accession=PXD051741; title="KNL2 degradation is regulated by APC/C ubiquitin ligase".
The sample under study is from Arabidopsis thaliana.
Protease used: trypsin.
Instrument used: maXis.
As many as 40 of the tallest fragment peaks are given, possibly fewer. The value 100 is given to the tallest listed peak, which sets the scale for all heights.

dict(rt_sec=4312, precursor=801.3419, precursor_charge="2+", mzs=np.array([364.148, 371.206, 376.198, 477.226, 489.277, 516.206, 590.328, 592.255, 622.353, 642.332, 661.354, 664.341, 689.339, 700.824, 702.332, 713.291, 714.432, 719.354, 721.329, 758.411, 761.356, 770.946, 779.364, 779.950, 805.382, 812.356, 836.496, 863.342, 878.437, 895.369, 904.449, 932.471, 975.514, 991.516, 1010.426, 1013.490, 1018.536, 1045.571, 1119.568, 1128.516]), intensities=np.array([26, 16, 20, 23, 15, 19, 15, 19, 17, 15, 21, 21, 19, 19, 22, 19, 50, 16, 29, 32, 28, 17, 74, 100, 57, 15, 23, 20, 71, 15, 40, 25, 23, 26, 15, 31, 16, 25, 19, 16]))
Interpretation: SFELDSSDPFWSAN, leaning, 70%
Observed mass: 1600.669 Da
What each peak is:
ion	m/z
b3	364.148
b4	477.226
b5	592.255
y6	721.329
b8-H2O	863.342
y9	1010.426